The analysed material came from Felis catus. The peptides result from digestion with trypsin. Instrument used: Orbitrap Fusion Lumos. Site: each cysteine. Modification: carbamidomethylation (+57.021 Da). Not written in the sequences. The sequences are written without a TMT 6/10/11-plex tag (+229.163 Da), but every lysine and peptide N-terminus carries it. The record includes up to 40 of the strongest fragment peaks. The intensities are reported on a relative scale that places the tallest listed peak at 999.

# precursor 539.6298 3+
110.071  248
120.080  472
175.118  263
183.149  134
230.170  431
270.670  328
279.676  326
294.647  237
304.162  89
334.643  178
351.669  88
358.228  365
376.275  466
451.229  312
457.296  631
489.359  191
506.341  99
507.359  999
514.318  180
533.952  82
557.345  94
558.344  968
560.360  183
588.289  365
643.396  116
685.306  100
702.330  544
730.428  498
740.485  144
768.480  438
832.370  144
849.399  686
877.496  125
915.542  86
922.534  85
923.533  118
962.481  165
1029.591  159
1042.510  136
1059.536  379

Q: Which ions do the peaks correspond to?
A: 175.118 = y1+ +R, 304.162 = y2+ +E, 451.229 = y3+ +F, 588.289 = y4+ +H, 294.647 = y4++, 702.330 = y5+ +N, 351.669 = y5++, 849.399 = y6+ +F, 962.481 = y7+ +L, 1059.536 = y8+ +P, 358.228 = b1+ +Q, 457.296 = b2+ +V, 558.344 = b3+ +T, 768.480 = b5+ +PL, 915.542 = b6+ +F, 1029.591 = b7+ +N, 685.306 = y5-NH3+, 832.370 = y6-NH3+, 1042.510 = y8-NH3+, 740.485 = a5+, 533.952 = p-NH3+++, 110.071 = imm. H, 120.080 = imm. F, 230.170 = whole tag

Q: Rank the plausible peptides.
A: QVTPLFNHFER (99%)

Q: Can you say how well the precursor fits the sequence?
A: m/z (calc) = 539.6297; error = +0.1 ppm.